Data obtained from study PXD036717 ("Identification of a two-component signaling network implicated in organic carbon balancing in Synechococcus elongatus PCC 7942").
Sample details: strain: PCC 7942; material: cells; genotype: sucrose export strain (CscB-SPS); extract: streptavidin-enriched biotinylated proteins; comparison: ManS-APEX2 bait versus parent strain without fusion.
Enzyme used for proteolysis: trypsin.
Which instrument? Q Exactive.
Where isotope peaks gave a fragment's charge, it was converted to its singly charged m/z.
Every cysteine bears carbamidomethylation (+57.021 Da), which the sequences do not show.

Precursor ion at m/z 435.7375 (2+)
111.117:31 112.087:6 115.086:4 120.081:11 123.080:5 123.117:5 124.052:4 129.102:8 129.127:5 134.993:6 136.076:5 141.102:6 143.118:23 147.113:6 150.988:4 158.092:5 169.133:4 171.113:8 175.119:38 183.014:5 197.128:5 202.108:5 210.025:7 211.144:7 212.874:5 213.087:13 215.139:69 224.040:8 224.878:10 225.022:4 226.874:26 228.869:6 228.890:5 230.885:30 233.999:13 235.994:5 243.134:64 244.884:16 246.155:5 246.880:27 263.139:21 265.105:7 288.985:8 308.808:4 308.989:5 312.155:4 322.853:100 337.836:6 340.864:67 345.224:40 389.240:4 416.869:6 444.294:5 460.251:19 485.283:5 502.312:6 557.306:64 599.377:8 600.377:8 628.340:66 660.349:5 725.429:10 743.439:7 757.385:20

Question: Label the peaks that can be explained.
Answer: y1 +R at 175.119 | y2 +A at 246.155 | y3 +V at 345.224 | y4 +D at 460.251 | y5 +P at 557.306 | y6 +A at 628.340 | y7 +E at 757.385 | b2 +LE at 243.134 | y1-NH3 at 158.092 | a2 at 215.139 | internal PDV at 312.155 | imm R-NH3 at 112.087

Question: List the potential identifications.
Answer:
1. LEAPDVAR (secure)